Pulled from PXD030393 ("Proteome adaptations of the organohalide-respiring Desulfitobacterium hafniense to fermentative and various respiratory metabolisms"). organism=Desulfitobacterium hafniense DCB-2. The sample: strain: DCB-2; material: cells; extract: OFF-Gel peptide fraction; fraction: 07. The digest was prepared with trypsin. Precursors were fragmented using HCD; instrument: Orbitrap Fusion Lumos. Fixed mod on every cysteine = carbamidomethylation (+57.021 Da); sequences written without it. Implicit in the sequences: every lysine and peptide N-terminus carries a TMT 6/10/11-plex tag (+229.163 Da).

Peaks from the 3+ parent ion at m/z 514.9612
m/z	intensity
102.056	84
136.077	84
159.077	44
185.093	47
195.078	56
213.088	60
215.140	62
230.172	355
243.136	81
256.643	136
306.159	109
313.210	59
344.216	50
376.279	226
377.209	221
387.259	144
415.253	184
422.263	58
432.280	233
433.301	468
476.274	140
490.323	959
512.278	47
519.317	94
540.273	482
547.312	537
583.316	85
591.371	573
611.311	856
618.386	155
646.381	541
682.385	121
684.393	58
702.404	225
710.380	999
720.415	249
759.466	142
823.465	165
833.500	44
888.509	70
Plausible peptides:
#1 M[Oxidation]YAVIETGGK: 99%
PTMs: oxidation on M1
Matched intensity: 84%
Backbone bonds with an ion: 9 of 9
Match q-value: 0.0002
From protein: Large ribosomal subunit protein bL21 (rplU, B8FUS3)
Measured neutral mass: 1541.862 Da
Fragment assignments: 102.056 imm E, 136.077 imm Y, 159.077 internal TG, 215.140 internal IE-CO, 230.172 cleaved tag, 243.136 internal IE, 376.279 y1, 377.209 b1, 433.301 y2, 476.274 b2-CH4SO, 490.323 y3, 512.278 a2, 540.273 b2, 547.312 b3-CH4SO, 583.316 a3, 591.371 y4, 611.311 b3, 646.381 b4-CH4SO, 682.385 a4, 702.404 y5-H2O, 710.380 b4, 720.415 y5, 759.466 b5-CH4SO, 823.465 b5, 833.500 y6, 888.509 b6-CH4SO